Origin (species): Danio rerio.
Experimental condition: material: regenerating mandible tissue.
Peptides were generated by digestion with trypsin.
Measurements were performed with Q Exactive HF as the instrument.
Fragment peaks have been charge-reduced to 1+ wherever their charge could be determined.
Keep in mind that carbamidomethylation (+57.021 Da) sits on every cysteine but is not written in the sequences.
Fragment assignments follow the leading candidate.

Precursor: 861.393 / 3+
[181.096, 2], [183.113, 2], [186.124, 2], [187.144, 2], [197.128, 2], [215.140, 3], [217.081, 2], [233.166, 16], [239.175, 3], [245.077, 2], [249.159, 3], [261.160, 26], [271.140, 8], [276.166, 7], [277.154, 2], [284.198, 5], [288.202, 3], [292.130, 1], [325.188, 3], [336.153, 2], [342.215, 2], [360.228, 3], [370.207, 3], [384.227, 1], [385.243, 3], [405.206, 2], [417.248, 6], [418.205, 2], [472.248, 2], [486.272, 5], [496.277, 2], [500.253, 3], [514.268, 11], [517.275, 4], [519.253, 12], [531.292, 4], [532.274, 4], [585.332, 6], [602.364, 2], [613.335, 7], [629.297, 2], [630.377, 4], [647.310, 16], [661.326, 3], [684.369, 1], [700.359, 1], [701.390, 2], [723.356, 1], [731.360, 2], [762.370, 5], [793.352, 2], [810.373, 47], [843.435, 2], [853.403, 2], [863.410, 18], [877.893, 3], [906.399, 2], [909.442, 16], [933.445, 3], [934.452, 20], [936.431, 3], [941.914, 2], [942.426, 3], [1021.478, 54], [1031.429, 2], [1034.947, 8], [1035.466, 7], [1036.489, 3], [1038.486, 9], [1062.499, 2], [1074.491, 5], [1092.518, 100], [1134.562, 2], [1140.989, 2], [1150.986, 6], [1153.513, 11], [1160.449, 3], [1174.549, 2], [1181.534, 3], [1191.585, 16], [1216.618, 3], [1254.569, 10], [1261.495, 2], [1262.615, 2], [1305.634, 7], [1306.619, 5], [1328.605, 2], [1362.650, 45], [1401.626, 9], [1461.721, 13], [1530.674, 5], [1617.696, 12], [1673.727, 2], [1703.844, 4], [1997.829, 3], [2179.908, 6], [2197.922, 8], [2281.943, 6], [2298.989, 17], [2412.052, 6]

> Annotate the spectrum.
187.144 int(LT-CO)
197.128 int(LT-H2O)
215.140 int(LT)
217.081 int(SE)
245.077 int(DE)
276.166 y2
284.198 b3
292.130 int(YQ)
385.243 b4
405.206 y3
496.277 b5-H2O
519.253 y4
585.332 b6
629.297 y5-H2O
647.310 y5
700.359 b7
793.352 y6-NH3
810.373 y6
877.893 y14++
906.399 y15++
909.442 y7
941.914 y16++
1034.947 y18++
1038.486 y8
1140.989 y20-H2O++
1153.513 y9
1181.534 b12
1254.569 y10
1328.605 b13
1401.626 y11
1530.674 y12
1617.696 y13
1673.727 b16
1997.829 y17
2179.908 y19-H2O
2197.922 y19
2281.943 y20-NH3
2298.989 y20
2412.052 y21

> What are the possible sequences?
#1 GLLTEADAGHSEFTDEVYQNETR: 99%

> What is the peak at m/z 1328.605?
m/z 1328.605 is identified as b13, representing the first 13 residues (GLLTEADAGHSEF), charge 1+.

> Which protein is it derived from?
Myoferlin (myofl, A0A8N7T5L8), residues 924 to 946.

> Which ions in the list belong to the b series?
b3, b4, b6, b7, b12, b13 and b16.